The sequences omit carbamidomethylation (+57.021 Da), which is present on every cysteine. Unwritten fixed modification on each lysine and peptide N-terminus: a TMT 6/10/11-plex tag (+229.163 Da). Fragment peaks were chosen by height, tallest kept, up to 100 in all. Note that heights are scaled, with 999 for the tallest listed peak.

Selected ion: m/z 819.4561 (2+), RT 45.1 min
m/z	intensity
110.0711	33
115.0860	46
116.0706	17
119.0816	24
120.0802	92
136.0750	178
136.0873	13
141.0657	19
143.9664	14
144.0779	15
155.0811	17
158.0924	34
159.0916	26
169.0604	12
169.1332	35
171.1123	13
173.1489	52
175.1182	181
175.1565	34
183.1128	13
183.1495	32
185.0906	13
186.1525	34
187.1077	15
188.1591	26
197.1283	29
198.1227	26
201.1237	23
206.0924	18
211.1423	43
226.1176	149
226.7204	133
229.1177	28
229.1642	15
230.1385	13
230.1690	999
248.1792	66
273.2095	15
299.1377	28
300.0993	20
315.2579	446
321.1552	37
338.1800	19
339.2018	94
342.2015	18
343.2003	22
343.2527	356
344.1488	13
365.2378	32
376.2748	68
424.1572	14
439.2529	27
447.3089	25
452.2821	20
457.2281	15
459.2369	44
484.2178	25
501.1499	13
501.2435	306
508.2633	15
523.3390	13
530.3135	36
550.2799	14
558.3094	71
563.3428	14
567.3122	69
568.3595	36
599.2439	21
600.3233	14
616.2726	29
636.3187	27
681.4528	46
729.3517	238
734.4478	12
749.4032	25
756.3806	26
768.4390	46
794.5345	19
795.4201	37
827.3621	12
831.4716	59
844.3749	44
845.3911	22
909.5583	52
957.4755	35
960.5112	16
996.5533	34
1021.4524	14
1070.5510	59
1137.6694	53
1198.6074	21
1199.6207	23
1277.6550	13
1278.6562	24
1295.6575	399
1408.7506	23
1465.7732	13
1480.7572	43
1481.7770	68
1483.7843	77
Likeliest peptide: IPQLLDLDYYR
ID confidence: confident
PTMs: only the fixed ones; Calculated mass: 1636.9027 Da; Error: -3.1 ppm; Matched intensity: 69%; Bond coverage: 10 of 10; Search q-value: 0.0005; Observed mass: 1636.898 Da
Annotated peaks: 230.17 is tag ion, 315.26 is a1, 1295.66 is y10, 343.25 is b1, 501.24 is y3, 729.35 is y5, 175.12 is y1, 136.08 is imm(Y), 226.12 is int. PQ, 339.20 is int. PQL, 567.31 is int. PQLLD, 1070.55 is y8, 1137.67 is b8, 909.56 is b6, 681.45 is b4, 844.37 is y6, 321.16 is y2-NH3, 568.36 is b3, 957.48 is y7, 158.09 is y1-NH3, 616.27 is y4, 229.12 is int. LD, 198.12 is int. PQ-CO, 484.22 is y3-NH3, 1278.66 is y10-NH3, 1199.62 is y9 isotope, 201.12 is int. LD-CO, 845.39 is y6 isotope, 1198.61 is y9, 599.24 is y4-NH3, 452.28 is int. PQLL, 338.18 is y2, 794.53 is b5, 342.20 is int. LLD, 457.23 is int. LDLD, 344.15 is int. DLD, 1277.66 is y10-H2O, 827.36 is y6-NH3

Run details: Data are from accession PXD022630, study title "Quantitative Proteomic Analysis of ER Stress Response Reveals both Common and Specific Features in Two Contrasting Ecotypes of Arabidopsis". The material is from Arabidopsis thaliana. Experimental condition: material: whole seedlings. The protease used was trypsin. Setup: Q Exactive, HCD.